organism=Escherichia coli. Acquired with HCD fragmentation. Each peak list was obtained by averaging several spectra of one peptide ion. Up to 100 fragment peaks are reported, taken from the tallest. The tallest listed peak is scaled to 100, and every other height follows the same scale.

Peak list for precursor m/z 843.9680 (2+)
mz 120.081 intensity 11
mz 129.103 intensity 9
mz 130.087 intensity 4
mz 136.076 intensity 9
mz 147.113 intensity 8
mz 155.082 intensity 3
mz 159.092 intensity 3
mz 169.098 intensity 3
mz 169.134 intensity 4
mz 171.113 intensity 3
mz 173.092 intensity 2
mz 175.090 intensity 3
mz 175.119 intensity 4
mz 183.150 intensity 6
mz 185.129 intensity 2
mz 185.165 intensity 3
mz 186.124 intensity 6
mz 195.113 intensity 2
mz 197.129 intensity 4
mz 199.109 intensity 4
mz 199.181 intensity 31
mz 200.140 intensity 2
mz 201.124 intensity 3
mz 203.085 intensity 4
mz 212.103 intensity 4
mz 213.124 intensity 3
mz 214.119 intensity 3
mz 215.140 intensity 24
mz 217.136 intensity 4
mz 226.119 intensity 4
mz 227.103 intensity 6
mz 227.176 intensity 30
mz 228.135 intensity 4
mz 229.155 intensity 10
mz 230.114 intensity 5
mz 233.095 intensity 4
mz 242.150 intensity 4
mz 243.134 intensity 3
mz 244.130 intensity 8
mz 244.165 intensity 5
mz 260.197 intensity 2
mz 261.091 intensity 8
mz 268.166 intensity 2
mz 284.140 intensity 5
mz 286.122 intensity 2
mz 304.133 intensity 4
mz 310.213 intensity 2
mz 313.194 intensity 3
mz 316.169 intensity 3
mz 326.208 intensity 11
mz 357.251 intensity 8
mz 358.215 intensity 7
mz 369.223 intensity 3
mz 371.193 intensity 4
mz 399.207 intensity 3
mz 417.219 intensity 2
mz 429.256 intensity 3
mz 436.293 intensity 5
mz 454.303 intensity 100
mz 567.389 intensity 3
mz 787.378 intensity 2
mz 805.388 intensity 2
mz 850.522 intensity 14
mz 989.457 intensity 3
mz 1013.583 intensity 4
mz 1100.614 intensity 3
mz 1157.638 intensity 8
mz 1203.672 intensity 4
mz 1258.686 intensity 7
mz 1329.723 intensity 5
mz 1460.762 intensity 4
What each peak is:
y1 +K 147.11
y2 +I 260.20
y3 +P 357.25
y4 +P 454.30
y5 +I 567.39
y7 +PW 850.52
y8 +Y 1013.58
y9 +S 1100.61
y10 +G 1157.64
y11 +T 1258.69
y12 +A 1329.72
y13 +M 1460.76
b2 +LI 227.18
b3 +M 358.22
b4 +A 429.26
y1-H2O 129.10
y1-NH3 130.09
y4-H2O 436.29
a2 199.18
int. AT-H2O 155.08
int. AT 173.09
int. MA-CO 175.09
int. PP 195.11
int. MA 203.09
int. ATG-H2O 212.10
int. ATG 230.11
int. PW 284.14
int. MAT-H2O 286.12
int. MAT 304.13
int. IMA 316.17
int. IMAT 417.22
Imm-Y 136.08
Imm-W 159.09
Best candidate: LIMATGSYPWIPPIK (99%)
Formula: C82H127N17O19S | Protein match: Nitrite reductase (NADH) large subunit (nirB, P08201) | Residues: 105-119